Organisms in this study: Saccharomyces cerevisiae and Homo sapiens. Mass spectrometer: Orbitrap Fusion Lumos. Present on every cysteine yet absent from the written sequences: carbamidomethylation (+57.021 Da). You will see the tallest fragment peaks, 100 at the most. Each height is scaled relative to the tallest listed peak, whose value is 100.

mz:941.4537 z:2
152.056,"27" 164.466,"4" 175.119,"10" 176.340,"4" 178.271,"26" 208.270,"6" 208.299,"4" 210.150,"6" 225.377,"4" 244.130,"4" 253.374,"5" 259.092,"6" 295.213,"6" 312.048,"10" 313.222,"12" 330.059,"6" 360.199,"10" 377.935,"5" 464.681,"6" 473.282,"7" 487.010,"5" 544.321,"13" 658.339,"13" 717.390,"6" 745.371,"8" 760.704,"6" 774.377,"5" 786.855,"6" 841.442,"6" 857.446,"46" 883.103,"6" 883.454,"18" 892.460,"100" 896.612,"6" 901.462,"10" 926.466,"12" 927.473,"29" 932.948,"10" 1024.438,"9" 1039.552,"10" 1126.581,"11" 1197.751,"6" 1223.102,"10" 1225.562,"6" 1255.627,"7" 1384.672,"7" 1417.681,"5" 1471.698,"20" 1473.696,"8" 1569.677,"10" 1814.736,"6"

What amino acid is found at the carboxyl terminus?
Arginine (R).

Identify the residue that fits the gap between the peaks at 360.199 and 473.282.
Between the peaks lies a gap of 113.083, matching leucine or isoleucine (L/I), for which the residue mass is 113.084.

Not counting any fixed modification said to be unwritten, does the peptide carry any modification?
Yes. Modification(s): phosphorylation on S9.

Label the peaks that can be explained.
175.119 y1 +R | 360.199 y3 +AN | 473.282 y4 +I | 544.321 y5 +A | 857.446 y8 +PSE | 1024.438 y9 +S(ph) | 1569.677 y14 | 313.222 b3 +KAI | 658.339 b6 +SEE | 745.371 b7 +S | 926.466 y9-H3PO4 | 1039.552 y10-H3PO4 | 1126.581 y11-H3PO4 | 1255.627 y12-H3PO4 | 1384.672 y13-H3PO4 | 1471.698 y14-H3PO4 | 295.213 b3-H2O | 927.473 b9-H3PO4 | 892.460 prec-H3PO4++ | 259.092 EE internal

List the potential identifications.
KAISEESLS(ph)PSEAIANR (confidence 99%)

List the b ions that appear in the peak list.
b3, b6 and b7.

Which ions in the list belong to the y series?
y1, y3, y4, y5, y8, y9 and y14.